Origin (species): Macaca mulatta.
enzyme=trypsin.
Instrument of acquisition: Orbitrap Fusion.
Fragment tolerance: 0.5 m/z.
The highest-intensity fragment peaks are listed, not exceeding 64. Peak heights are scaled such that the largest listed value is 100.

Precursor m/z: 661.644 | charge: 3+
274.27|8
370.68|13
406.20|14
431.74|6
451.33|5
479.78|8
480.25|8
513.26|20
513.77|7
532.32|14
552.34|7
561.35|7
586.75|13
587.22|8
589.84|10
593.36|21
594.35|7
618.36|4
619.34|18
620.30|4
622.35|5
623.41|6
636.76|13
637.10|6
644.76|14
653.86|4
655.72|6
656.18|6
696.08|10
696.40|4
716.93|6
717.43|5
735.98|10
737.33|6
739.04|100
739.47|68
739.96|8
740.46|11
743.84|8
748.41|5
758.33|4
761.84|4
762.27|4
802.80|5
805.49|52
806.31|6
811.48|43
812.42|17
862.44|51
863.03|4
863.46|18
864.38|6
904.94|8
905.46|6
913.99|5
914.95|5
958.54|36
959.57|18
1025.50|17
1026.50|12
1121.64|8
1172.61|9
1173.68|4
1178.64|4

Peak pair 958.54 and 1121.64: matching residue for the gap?
The gap is 163.10, which matches tyrosine (Y), residue mass 163.06.

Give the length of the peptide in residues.
It contains 14 residues.

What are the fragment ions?
532.32 (y4); 619.34 (y5); 748.41 (y6); 805.49 (y7); 862.44 (y8); 431.74 (y8++); 1025.50 (y9); 513.26 (y9++); 1172.61 (y10); 586.75 (y10++); 622.35 (y11++); 696.08 (y12++); 593.36 (b2); 811.48 (b4); 958.54 (b5); 479.78 (b5++); 1121.64 (b6); 1178.64 (b7); 589.84 (b7++); 618.36 (b8++); 904.94 (b13++); 717.43 (b10-H2O++); 594.35 (b2 iso1); 620.30 (y5 iso1); 806.31 (y7 iso1); 812.42 (b4 iso1); 959.57 (b5 iso1); 1026.50 (y9 iso1); 1173.68 (y10 iso1)

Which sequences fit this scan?
(tmtpro)-C(cam)QFAFYGGESGYHR
ID confidence: secure, 99%